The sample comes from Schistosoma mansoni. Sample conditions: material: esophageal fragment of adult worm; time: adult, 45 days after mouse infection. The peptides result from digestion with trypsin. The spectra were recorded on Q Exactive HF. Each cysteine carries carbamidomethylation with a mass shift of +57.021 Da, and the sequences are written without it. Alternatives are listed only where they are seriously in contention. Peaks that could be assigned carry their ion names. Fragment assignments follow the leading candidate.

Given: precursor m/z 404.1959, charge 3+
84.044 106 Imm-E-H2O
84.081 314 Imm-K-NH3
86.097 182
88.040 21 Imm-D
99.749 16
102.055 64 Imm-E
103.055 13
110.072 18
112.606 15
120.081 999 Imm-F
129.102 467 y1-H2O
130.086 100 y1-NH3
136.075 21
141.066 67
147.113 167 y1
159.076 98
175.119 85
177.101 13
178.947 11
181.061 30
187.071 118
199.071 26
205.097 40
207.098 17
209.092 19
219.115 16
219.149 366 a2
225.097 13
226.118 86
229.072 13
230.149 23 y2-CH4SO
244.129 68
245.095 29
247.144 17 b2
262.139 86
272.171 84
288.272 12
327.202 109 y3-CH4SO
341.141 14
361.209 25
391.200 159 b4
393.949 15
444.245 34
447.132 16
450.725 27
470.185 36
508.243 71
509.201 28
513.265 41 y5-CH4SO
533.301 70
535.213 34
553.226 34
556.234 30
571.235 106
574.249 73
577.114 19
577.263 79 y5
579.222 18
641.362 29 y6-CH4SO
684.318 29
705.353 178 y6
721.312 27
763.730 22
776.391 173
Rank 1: VFGSDKGEPM(ox)K (fair, 80%); alternatively EDDKTIM(ox)VDK at M+1 (speculative, 5%); alternatively another sequence or form (speculative, 15%)
The evidence is split between these peptides.